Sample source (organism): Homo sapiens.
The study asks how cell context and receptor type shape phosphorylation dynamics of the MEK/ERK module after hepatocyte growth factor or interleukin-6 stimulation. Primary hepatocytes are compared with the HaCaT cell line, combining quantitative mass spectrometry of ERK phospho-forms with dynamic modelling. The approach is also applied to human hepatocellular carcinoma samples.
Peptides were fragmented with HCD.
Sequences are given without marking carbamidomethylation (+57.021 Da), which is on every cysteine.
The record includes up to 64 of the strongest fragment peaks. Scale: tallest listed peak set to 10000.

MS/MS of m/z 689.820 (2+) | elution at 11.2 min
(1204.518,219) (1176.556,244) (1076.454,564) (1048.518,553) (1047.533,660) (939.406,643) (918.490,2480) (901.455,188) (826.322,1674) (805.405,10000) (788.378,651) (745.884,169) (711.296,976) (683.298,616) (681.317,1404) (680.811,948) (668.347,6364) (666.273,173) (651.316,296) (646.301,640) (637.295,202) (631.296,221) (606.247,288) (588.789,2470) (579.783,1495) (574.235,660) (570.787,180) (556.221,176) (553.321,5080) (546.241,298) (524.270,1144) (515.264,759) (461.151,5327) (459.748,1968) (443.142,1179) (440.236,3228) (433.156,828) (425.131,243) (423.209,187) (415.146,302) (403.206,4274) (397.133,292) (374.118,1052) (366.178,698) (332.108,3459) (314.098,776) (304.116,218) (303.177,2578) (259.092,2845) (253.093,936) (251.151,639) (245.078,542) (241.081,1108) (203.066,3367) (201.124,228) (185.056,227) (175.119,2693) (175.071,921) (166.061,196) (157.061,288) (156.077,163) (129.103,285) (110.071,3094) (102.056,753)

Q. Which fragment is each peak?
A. [(175.119, "y1"), (303.177, "y2"), (440.236, "y3"), (553.321, "y4"), (668.347, "y5"), (805.405, "y6"), (403.206, "y6(2+)"), (918.490, "y7"), (459.748, "y7(2+)"), (1047.533, "y8"), (524.270, "y8(2+)"), (588.789, "y9(2+)"), (646.301, "y10(2+)"), (203.066, "b2"), (332.108, "b3"), (461.151, "b4"), (574.235, "b5"), (711.296, "b6"), (826.322, "b7"), (939.406, "b8"), (1076.454, "b9"), (1204.518, "b10"), (423.209, "y3-17"), (651.316, "y5-17"), (788.378, "y6-17"), (901.455, "y7-17"), (515.264, "y8-18(2+)"), (579.783, "y9-18(2+)"), (637.295, "y10-18(2+)"), (185.056, "b2-18"), (314.098, "b3-18"), (443.142, "b4-18"), (556.221, "b5-18"), (175.071, "a2"), (304.116, "a3"), (433.156, "a4"), (546.241, "a5"), (683.298, "a6"), (680.811, "precursor-18(2+)"), (241.081, "int. EE-18"), (245.078, "int. DE"), (251.151, "int. IH"), (253.093, "int. HD"), (259.092, "int. EE"), (366.178, "int. IHD"), (374.118, "int. DEE"), (102.056, "imm. E"), (110.071, "imm. H"), (681.317, "precursor-18(2+) 13C")]

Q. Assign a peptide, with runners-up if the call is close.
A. SDEEIHDLHQR
Match confidence: 99%

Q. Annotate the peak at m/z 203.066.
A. That peak, m/z 203.066, is b2: the first 2 residues (SD), charge 1+.